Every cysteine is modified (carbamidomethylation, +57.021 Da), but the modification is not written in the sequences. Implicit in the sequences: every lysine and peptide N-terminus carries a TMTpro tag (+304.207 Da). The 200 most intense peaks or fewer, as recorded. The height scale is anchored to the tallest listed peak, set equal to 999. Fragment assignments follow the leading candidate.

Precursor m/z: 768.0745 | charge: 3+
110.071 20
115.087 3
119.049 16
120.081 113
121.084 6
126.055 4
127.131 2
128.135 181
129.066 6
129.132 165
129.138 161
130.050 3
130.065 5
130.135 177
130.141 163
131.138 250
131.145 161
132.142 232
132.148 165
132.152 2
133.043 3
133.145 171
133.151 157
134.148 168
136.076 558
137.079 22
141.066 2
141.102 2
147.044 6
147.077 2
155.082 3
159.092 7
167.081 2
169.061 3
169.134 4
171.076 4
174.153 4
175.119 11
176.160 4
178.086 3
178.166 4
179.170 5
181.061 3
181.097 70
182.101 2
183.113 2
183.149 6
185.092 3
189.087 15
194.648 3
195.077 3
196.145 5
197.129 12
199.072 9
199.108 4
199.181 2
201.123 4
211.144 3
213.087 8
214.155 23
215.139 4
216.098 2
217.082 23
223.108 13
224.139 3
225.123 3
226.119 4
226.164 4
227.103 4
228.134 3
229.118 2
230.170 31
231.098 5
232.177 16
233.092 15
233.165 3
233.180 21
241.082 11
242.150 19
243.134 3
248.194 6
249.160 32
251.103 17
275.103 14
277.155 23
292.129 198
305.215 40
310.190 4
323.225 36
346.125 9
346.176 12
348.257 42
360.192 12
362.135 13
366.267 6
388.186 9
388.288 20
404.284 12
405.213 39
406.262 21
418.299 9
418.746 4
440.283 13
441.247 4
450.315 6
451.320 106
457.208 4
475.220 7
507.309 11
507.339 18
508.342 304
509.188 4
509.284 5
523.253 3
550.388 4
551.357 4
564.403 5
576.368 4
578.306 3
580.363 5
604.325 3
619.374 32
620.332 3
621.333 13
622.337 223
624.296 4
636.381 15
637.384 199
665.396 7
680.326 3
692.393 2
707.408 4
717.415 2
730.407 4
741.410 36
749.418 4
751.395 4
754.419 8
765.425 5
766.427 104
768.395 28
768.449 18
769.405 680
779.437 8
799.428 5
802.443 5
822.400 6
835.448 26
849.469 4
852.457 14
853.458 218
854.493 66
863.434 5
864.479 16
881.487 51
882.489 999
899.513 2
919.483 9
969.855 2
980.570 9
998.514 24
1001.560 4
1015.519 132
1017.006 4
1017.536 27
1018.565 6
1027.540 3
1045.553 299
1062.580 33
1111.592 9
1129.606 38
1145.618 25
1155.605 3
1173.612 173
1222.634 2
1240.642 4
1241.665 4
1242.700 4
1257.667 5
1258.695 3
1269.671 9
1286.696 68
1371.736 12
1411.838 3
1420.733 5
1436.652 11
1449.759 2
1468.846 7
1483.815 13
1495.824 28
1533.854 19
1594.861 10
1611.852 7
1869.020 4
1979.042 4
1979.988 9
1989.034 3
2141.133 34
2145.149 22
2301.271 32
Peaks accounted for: 451.32 (y1); 226.16 (y1++); 508.34 (y2); 637.38 (y3); 766.43 (y4); 853.46 (y5); 1129.61 (y7); 1257.67 (y8); 1420.73 (y9); 406.26 (b1); 507.31 (b2); 622.34 (b3); 882.49 (b5); 1045.55 (b6); 1173.61 (b7); 1286.70 (b8); 1449.76 (b9); 619.37 (y3-H2O); 310.19 (y3-H2O++); 835.45 (y5-H2O); 998.51 (y6-H2O); 1111.59 (y7-H2O); 1240.64 (y8-NH3); 620.33 (y8-H2O++); 604.33 (b3-H2O); 751.40 (b4-H2O); 864.48 (b5-H2O); 1027.54 (b6-H2O); 1155.61 (b7-H2O); 1269.67 (b8-NH3); 854.49 (a5); 1145.62 (a7); 1258.70 (a8); 189.09 (TD-CO internal); 199.07 (TD-H2O internal); 214.16 (QL-CO internal); 217.08 (TD internal); 223.11 (YS-CO internal); 233.09 (YS-H2O internal); 242.15 (QL internal); 249.16 (IY-CO internal); 251.10 (YS internal); 277.16 (IY internal); 292.13 (YQ internal); 346.13 (SEE internal); 405.21 (IYQ internal); 509.19 (YSEE internal); 120.08 (immonium F); 136.08 (immonium Y); 305.22 (intact tag); 127.13 (tag reporter); 128.14 (tag reporter); 129.13 (tag reporter); 129.14 (tag reporter); 130.14 (tag reporter); 130.14 (tag reporter); 131.14 (tag reporter); 131.15 (tag reporter); 132.14 (tag reporter); 132.15 (tag reporter); 132.15 (tag reporter); 133.15 (tag reporter); 133.15 (tag reporter); 134.15 (tag reporter); 121.08 (immonium F isotope); 137.08 (immonium Y isotope)
Ranking:
* TTDFIYQLYSEEGK (0.99)
Chemical formula: C93[13C]14H162N18[15N]4O33; Error: -0.4 ppm; Bonds covered: 12 of 13; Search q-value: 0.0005; Protein match: ATP-dependent 6-phosphofructokinase, platelet type (Pfkp, P47860); Precursor neutral mass: 2301.202 Da

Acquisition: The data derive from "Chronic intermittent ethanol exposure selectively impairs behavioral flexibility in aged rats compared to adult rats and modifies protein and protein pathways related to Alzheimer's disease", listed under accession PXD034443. The analysed material came from Rattus norvegicus. Recorded for this sample: material: hippocampus; time: aged (70 weeks old at start); tmt mix: ethanol gavage and water gavage rats; fraction: 3. Digestion: trypsin. Analysis was carried out on Q Exactive HF.